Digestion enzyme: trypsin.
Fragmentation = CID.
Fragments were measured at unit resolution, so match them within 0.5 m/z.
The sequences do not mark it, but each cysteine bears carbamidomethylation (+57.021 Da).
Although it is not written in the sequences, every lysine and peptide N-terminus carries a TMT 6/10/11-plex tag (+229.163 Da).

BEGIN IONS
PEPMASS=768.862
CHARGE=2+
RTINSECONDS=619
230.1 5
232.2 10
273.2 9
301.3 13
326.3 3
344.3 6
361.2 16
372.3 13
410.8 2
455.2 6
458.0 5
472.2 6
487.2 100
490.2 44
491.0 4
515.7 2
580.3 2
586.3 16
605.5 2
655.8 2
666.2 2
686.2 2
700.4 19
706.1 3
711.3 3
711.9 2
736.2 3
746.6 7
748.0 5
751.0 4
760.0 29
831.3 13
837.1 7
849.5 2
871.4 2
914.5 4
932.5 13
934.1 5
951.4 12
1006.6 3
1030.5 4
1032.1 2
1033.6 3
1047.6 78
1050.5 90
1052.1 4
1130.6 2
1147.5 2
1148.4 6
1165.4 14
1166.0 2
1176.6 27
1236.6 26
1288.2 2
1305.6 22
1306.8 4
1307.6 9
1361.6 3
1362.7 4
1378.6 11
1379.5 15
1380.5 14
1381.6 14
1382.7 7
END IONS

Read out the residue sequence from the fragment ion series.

Precursor neutral mass is 1535.709 Da (m/z 768.862, charge state 2+).

The y series goes from the C-terminus, and its starting value is water plus a proton (19.018):
y2 232.2: +213.2 = tentatively G + R, or N + V, order unknown
y3 361.2: +129.0 = E
y4 490.2: +129.0 = E
y ion 951.4: +461.2 = an unread stretch
y ion 1050.5: +99.1 = V
y ion 1165.4: +114.9 = D
y ion 1236.6: +71.2 = A
Last y ion to MH+: 300.1 = A with the terminal +229.16

Reading from the N-terminal end, the b series starts at a proton (1.007):
b1 301.3: +300.3 = A with the terminal +229.16
b2 372.3: +71.0 = A
b3 487.2: +114.9 = D
b4 586.3: +99.1 = V
b5 700.4: +114.1 = N
b7 932.5: +232.1 = tentatively M + T, order unknown
b8 1047.6: +115.1 = D
b9 1176.6: +129.0 = E
b10 1305.6: +129.0 = E
b11 1362.7: +57.1 = G
From: last b ion; to: whole peptide (MH+ - H2O); difference: 156.0 = R

That gives AADVN{232.1}DEEGR; these steps do not settle the rest.

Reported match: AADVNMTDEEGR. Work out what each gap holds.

232.1: MT, 232.088 by calculation
Total: 1535.709 Da calculated, 1535.709 Da from the precursor.

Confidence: 99%
Fragment matches:
232.2  y2
361.2  y3
490.2  y4
951.4  y8
1050.5  y9
1165.4  y10
1236.6  y11
301.3  b1
372.3  b2
487.2  b3
586.3  b4
700.4  b5
932.5  b7
1047.6  b8
1176.6  b9
1305.6  b10
1362.7  b11
472.2  y4-H2O
1033.6  y9-NH3
1147.5  y10-H2O
914.5  b7-H2O
1030.5  b8-NH3
273.2  a1
344.3  a2
760.0  p-H2O++
1306.8  b10 13C